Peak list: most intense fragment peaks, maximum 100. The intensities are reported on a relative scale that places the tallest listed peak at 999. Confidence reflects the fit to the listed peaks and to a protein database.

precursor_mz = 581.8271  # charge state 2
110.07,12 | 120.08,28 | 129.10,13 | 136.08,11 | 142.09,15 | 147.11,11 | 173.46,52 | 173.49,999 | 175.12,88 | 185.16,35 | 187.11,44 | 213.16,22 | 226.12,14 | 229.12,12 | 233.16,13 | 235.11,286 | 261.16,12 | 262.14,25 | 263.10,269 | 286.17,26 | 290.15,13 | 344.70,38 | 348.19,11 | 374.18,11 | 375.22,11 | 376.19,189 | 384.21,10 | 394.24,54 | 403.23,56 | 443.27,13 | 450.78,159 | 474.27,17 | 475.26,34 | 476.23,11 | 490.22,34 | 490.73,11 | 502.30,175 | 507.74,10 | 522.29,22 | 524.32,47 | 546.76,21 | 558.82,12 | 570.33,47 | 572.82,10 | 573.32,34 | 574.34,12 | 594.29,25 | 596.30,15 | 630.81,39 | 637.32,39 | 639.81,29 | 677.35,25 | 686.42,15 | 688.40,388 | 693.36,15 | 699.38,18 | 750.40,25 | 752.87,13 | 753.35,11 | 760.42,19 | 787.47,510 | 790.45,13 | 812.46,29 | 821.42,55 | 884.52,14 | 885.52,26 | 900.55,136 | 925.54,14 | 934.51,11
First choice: DFIVK(+58.01)VIDR (moderate, 75%)
Neutral mass: 1161.640 Da
Interpreted peaks:
* 120.08 = immonium F
* 175.12 = y1
* 185.16 = internal IV-CO
* 213.16 = internal IV
* 229.12 = internal ID
* 233.16 = internal FI-CO
* 235.11 = a2
* 261.16 = internal FI
* 263.10 = b2
* 286.17 = internal VK(+58.01)
* 290.15 = y2
* 344.70 = y5^2+
* 348.19 = a3
* 376.19 = b3
* 394.24 = y6^2+
* 403.23 = y3
* 450.78 = y7^2+
* 475.26 = b4
* 502.30 = y4
* 524.32 = y8^2+
* 572.82 = parent-H2O^2+
* 688.40 = y5
* 760.42 = b6
* 787.47 = y6
* 900.55 = y7

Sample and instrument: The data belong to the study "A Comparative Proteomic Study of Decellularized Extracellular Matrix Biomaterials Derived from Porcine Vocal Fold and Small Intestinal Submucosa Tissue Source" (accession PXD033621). Source organism: Sus scrofa. Sample details: material: small intestinal submucosa; treatment: decellularized (commercial). Proteolysis: trypsin. The instrument in this experiment was Orbitrap Fusion.